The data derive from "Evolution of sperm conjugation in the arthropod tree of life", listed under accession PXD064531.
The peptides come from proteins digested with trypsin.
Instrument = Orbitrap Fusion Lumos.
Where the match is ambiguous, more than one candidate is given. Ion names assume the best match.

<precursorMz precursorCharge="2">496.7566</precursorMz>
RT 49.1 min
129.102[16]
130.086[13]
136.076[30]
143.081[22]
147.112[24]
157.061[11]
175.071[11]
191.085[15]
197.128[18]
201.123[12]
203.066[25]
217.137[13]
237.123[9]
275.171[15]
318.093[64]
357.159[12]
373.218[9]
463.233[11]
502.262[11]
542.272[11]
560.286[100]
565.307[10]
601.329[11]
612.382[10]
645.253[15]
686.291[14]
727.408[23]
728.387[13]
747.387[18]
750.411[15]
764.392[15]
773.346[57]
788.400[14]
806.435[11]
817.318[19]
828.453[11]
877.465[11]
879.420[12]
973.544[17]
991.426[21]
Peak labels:
y_3+	373.218
y_4+	502.262
y_5+	601.329
y_6+	764.392
y_7+	879.420
a_2+	201.123
imm Y	136.076
What it could be:
#1 LDYVEPTR: strong, 90%
Modifications: none | Elemental formula: C44H69N11O15 | Mass error: +1.2 ppm | Cleavages seen: 5 of 7 | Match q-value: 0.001
Apparently also in the isolation window: SDDLPGMAGK, 2+, precursor 495.73. Ions: y_1+ 147.112, b_2+ 203.066, y_3+ 275.171, b_3+ 318.093, y_5+ 463.233, y_6+ 560.286, y_8+ 788.400